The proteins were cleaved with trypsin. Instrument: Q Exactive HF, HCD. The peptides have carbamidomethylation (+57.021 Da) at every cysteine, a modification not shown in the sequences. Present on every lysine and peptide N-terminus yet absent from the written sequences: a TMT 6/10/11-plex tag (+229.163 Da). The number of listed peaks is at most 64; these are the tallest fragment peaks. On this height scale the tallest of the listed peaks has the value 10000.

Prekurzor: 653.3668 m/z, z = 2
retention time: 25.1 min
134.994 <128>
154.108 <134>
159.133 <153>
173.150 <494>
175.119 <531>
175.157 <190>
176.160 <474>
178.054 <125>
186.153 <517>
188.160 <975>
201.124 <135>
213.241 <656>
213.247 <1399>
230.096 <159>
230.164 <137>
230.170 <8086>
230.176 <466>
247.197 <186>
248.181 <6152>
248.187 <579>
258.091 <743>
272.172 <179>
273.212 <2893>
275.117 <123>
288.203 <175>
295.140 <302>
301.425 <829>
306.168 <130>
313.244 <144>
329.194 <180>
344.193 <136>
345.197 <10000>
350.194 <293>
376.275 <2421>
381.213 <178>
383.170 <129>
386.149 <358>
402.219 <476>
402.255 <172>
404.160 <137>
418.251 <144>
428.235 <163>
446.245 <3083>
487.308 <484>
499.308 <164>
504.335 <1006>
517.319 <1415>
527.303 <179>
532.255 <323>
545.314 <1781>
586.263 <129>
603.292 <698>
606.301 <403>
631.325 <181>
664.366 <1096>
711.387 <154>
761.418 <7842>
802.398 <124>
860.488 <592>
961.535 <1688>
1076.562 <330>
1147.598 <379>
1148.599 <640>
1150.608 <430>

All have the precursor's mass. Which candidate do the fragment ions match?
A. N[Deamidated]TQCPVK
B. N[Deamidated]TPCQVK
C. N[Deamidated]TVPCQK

(C)

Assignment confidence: 99%
Peaks accounted for: [(376.275, "y1"), (504.335, "y2"), (664.366, "y3"), (761.418, "y4"), (381.213, "y4 2+"), (860.488, "y5"), (961.535, "y6"), (345.197, "b1"), (446.245, "b2"), (545.314, "b3"), (802.398, "b5"), (487.308, "y2-NH3"), (428.235, "b2-H2O"), (527.303, "b3-H2O"), (418.251, "a2"), (517.319, "a3"), (201.124, "int TV"), (230.096, "int PC-CO"), (258.091, "int PC"), (386.149, "int PCQ"), (230.170, "cleaved tag")]